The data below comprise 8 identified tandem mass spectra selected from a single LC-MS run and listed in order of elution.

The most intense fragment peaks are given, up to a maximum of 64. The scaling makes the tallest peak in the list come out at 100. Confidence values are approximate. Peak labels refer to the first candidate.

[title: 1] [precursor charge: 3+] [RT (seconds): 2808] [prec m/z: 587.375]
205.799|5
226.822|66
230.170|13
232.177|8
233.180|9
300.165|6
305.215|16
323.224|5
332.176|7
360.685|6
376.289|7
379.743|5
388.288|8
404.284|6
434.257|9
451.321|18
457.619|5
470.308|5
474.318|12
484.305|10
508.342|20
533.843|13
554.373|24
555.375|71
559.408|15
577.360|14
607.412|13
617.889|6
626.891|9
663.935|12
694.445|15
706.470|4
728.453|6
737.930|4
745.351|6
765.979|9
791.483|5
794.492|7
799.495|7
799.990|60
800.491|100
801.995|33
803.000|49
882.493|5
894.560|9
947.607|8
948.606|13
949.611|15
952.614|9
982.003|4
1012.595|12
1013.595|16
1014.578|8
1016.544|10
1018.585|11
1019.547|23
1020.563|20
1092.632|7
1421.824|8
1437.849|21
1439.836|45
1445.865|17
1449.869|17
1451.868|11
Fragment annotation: 451.321 (y(1) +K(tmtpro)); 508.342 (y(2) +G); 607.412 (y(3) +V); 694.445 (y(4) +S); 894.560 (y(6) +TV); 663.935 (y(7)^2 +K(tmtpro)); 434.257 (b(1) +(tmtpro)-E); 484.305 (b(3)^2 +K(tmtpro)T); 533.843 (b(4)^2 +V); 577.360 (b(5)^2 +S); 626.891 (b(6)^2 +V); 617.889 (b(6)-18^2); 305.215 (cleaved tag)
Candidate: (tmtpro)-EK(tmtpro)TVSVGK(tmtpro), probability 99%

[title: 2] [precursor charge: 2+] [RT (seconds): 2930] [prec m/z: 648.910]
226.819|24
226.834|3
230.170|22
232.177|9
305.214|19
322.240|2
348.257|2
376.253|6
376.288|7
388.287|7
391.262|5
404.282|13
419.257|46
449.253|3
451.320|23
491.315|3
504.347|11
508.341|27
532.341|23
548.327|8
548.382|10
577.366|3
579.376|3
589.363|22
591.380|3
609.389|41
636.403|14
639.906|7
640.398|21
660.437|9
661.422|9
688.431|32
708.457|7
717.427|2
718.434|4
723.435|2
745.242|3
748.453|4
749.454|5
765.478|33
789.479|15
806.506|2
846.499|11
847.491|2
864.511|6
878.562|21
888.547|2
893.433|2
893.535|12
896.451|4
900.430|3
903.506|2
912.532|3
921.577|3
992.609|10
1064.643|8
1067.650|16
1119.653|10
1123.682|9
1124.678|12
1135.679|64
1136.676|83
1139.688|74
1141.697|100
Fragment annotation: 451.320 (y(1) +K(tmtpro)); 508.341 (y(2) +G); 609.389 (y(3) +T); 708.457 (y(4) +V); 765.478 (y(5) +G); 878.562 (y(6) +I); 419.257 (b(1) +(tmtpro)-N); 532.341 (b(2) +I); 589.363 (b(3) +G); 688.431 (b(4) +V); 789.479 (b(5) +T); 846.499 (b(6) +G); 491.315 (y(2)-17); 591.380 (y(3)-18); 748.453 (y(5)-17); 391.262 (a(1)); 504.347 (a(2)); 660.437 (a(4)); 639.906 (precursor-18^2); 640.398 (precursor-17^2); 305.214 (cleaved tag)
Candidate: (tmtpro)-NIGVTGK(tmtpro), probability 99%

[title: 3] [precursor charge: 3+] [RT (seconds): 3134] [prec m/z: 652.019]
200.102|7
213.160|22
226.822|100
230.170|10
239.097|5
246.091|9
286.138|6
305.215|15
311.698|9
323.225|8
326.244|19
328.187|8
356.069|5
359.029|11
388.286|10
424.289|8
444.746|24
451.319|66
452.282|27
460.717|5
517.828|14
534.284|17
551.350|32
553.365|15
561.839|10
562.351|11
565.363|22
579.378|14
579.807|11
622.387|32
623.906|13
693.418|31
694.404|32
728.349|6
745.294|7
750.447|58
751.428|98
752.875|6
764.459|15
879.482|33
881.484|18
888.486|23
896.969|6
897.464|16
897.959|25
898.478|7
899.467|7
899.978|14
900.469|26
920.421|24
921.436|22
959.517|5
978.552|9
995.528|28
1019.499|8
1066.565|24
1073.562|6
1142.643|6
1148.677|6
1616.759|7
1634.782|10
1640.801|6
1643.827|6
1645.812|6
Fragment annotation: 451.319 (y(1) +K(tmtpro)); 694.404 (y(4) +GGE); 751.428 (y(5) +G); 888.486 (y(6) +H); 444.746 (y(6)^2); 959.517 (y(7) +A); 1073.562 (y(8) +N); 452.282 (b(1) +(tmtpro)-F); 551.350 (b(2) +V); 622.387 (b(3) +A); 750.447 (b(4) +Q); 881.484 (b(5) +M); 995.528 (b(6) +N); 1066.565 (b(7) +A); 562.351 (y(2)-18); 424.289 (a(1)); 200.102 (AQ internal); 246.091 (MN internal); 305.215 (cleaved tag)
Candidate: (tmtpro)-FVAQMNAHGGGEK(tmtpro), probability 99%

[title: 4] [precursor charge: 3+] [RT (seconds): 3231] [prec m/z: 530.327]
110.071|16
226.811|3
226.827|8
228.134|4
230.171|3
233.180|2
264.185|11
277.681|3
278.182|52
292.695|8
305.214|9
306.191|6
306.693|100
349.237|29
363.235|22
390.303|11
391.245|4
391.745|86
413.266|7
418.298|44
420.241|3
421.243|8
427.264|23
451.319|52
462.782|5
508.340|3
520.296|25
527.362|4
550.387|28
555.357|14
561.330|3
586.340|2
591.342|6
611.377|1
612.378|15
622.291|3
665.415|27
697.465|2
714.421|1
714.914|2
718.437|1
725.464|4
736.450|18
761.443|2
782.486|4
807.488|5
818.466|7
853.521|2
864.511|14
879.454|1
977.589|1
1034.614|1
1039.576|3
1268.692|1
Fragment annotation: 451.319 (y(1) +K(tmtpro)); 550.387 (y(2) +V); 665.415 (y(3) +D); 736.450 (y(4) +A); 807.488 (y(5) +A); 864.511 (y(6) +G); 977.589 (y(7) +L); 1034.614 (y(8) +G); 586.340 (y(9)^2 +H); 418.298 (b(1) +(tmtpro)-I); 555.357 (b(2) +H); 278.182 (b(2)^2); 612.378 (b(3) +G); 306.693 (b(3)^2); 725.464 (b(4) +L); 363.235 (b(4)^2); 782.486 (b(5) +G); 391.745 (b(5)^2); 853.521 (b(6) +A); 427.264 (b(6)^2); 462.782 (b(7)^2 +A); 1039.576 (b(8) +D); 520.296 (b(8)^2); 718.437 (y(4)-18); 390.303 (a(1)); 527.362 (a(2)); 697.465 (a(4)); 228.134 (GLG internal); 110.071 (imm H); 305.214 (cleaved tag)
Candidate: (tmtpro)-IHGLGAADVK(tmtpro), probability 99%

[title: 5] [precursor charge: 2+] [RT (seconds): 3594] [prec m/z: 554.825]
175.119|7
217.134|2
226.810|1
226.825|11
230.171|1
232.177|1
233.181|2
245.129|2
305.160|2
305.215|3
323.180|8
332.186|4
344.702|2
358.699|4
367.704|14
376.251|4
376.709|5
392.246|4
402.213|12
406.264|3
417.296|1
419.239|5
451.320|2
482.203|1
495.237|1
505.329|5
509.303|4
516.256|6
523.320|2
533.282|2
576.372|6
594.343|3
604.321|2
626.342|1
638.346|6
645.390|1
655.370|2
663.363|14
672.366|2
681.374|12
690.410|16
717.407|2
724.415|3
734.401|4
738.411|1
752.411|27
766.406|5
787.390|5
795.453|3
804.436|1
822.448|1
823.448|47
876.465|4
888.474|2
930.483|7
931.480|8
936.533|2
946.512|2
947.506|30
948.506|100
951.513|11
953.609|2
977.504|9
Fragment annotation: 175.119 (y(1) +R); 419.239 (y(3) +PF); 533.282 (y(4) +N); 604.321 (y(5) +A); 717.407 (y(6) +L); 392.246 (b(1) +(tmtpro)-S); 505.329 (b(2) +L); 576.372 (b(3) +A); 690.410 (b(4) +N); 305.160 (y(2)-17); 402.213 (y(3)-17); 516.256 (y(4)-17); 305.215 (cleaved tag)
Candidate: (tmtpro)-SLANPFR, probability 90%

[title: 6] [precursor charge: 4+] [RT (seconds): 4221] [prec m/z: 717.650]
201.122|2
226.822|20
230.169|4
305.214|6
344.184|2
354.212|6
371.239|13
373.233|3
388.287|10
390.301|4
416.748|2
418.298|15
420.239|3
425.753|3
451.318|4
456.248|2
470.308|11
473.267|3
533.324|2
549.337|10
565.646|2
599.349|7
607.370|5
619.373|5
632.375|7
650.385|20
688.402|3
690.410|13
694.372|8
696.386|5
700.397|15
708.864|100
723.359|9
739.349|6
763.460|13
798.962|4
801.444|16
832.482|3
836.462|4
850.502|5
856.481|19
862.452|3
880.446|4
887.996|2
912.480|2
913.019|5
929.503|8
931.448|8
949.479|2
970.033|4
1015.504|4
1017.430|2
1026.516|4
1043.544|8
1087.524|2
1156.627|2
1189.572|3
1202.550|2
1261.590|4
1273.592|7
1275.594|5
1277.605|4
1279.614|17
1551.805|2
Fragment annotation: 371.239 (y(3) +PVR); 470.308 (y(4) +V); 599.349 (y(5) +E); 700.397 (y(6) +T); 801.444 (y(7) +T); 929.503 (y(8) +Q); 1043.544 (y(9) +N); 1156.627 (y(10) +I); 887.996 (y(13)^2 +K(tmtpro)AD); 418.298 (b(1) +(tmtpro)-I); 549.337 (b(2) +M); 650.385 (b(3) +T); 763.460 (b(4) +L); 850.502 (b(5) +S); 798.962 (b(9)^2); 856.481 (b(10)^2 +D); 913.019 (b(11)^2 +I); 970.033 (b(12)^2 +N); 354.212 (y(3)-17); 912.480 (y(8)-17); 456.248 (y(8)-18^2); 1026.516 (y(9)-17); 632.375 (b(3)-18); 832.482 (b(5)-18); 390.301 (a(1)); 201.122 (LS internal); 619.373 (K(tmtpro)AD internal); 305.214 (cleaved tag)
Candidate: (tmtpro)-IMTLSNEK(tmtpro)ADINQTTEVPVR, probability 99%

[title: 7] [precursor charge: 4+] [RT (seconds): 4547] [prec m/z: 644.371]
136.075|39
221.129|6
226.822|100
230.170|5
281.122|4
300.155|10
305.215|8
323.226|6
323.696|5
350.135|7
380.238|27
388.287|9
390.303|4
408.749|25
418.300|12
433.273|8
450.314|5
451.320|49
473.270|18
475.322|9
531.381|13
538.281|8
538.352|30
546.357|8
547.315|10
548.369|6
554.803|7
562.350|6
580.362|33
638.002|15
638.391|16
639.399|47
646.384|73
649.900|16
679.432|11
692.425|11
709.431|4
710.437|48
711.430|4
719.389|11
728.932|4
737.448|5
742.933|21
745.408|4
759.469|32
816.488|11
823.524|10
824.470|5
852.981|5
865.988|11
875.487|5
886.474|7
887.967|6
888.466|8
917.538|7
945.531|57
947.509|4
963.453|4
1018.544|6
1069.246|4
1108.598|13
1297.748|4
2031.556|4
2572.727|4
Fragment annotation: 451.320 (y(1) +K(tmtpro)); 580.362 (y(2) +E); 679.432 (y(3) +V); 418.300 (b(1) +(tmtpro)-L); 475.322 (b(2) +G); 638.391 (b(3) +Y); 737.448 (b(4) +V); 649.900 (b(6)^2 +EK(tmtpro)); 742.933 (b(8)^2 +GE); 824.470 (b(9)^2 +Y); 562.350 (y(2)-18); 865.988 (b(10)-18^2); 390.303 (a(1)); 350.135 (GEY internal); 136.075 (imm Y); 305.215 (cleaved tag)
Candidate: (tmtpro)-LGYVEK(tmtpro)GEYTFVEK(tmtpro), probability 99%

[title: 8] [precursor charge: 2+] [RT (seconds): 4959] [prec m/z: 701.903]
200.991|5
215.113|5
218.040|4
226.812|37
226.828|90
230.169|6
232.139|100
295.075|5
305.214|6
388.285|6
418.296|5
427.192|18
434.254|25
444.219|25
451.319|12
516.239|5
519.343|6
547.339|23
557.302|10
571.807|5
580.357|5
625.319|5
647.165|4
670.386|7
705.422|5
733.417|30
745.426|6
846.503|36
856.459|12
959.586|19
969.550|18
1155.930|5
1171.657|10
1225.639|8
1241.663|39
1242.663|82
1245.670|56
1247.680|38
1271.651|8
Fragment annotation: 232.139 (y(2) +GR); 444.219 (y(4) +PD); 557.302 (y(5) +I); 670.386 (y(6) +L); 856.459 (y(7) +W); 969.550 (y(8) +L); 434.254 (b(1) +(tmtpro)-E); 547.339 (b(2) +L); 733.417 (b(3) +W); 846.503 (b(4) +L); 959.586 (b(5) +I); 1171.657 (b(7) +PD); 215.113 (y(2)-17); 427.192 (y(4)-17); 519.343 (a(2)); 705.422 (a(3)); 305.214 (cleaved tag)
Candidate: (tmtpro)-ELWLIPDGR, probability 99%

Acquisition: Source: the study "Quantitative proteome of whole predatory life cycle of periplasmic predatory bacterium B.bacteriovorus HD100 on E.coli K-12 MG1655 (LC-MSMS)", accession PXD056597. Taxonomy: Bdellovibrio bacteriovorus HD100. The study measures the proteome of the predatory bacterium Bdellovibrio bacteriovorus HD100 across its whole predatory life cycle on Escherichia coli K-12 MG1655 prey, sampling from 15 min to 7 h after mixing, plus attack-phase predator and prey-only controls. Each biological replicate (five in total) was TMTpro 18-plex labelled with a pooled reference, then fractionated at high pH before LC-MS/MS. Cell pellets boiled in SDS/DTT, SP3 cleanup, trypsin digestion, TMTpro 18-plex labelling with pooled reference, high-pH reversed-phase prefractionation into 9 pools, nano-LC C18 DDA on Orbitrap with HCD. Sample conditions: strain: HD100 and K-12 MG1655; material: cell pellet; genotype: wild type; medium: Ca/HEPES buffer. The sample was digested using trypsin. What were the spectra measured on? Orbitrap Fusion Lumos.